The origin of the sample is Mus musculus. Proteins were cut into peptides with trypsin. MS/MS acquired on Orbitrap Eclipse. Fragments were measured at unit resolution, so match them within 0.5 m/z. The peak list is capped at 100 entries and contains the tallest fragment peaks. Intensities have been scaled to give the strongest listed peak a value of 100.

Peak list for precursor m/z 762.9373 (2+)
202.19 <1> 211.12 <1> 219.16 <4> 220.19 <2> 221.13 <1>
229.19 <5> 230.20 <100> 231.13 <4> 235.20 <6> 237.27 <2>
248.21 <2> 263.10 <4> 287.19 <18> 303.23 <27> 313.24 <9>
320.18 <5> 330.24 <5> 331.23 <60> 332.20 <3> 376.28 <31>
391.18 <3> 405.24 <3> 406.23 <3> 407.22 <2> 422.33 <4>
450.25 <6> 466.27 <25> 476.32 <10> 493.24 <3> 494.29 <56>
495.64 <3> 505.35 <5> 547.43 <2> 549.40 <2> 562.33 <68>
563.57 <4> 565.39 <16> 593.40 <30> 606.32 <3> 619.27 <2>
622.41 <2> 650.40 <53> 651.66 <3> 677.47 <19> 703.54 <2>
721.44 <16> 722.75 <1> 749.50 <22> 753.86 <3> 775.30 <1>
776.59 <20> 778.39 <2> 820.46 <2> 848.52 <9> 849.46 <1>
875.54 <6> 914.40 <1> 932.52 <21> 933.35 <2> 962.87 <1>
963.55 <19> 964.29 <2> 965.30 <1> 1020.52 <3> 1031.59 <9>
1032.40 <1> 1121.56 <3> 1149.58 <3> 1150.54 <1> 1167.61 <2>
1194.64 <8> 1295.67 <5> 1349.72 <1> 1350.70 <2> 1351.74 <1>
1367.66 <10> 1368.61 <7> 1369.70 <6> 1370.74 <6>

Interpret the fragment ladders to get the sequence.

A neutral mass of 1523.860 Da follows from the precursor at m/z 762.9373 with charge 2+.

Starting from water plus a proton (19.018), the y series reads from the C-terminus:
y1 376.28: +357.26 = K(+229.16)
y2 505.35: +129.07 = E
y3 562.33: +56.98 = G
y4 677.47: +115.14 = D
y5 776.59: +99.12 = V
y6 875.54: +98.95 = V
y7 932.52: +56.98 = G
y8 1031.59: +99.07 = V
y9 1194.64: +163.05 = Y
Subtracting the last y ion from MH+: 330.23 = T with the terminal +229.16

b-ion series, N-terminus onward, starting at 1.007 (a proton):
b1 331.23: +330.22 = T with the terminal +229.16
b2 494.29: +163.06 = Y
b3 593.40: +99.11 = V
b4 650.40: +57.00 = G
b5 749.50: +99.10 = V
b6 848.52: +99.02 = V
b7 963.55: +115.03 = D
b8 1020.52: +56.97 = G
b9 1149.58: +129.06 = E
Taking water and the last b ion from MH+ leaves 357.28 = K(+229.16)

Peptide matched to the spectrum: (+229.16)-TYVGVVDGEK(+229.16), computed mass 1523.860 Da.

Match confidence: 0.99
Fragment assignments:
376.28	y1
505.35	y2
562.33	y3
677.47	y4
776.59	y5
875.54	y6
932.52	y7
1031.59	y8
1194.64	y9
331.23	b1
494.29	b2
593.40	b3
650.40	b4
749.50	b5
848.52	b6
963.55	b7
1020.52	b8
1149.58	b9
476.32	b2-H2O
303.23	a1
466.27	a2
565.39	a3
622.41	a4
721.44	a5
1121.56	a9
753.86	parent-H2O^2
849.46	b6 iso1
933.35	y7 iso1
1032.40	y8 iso1
1150.54	b9 iso1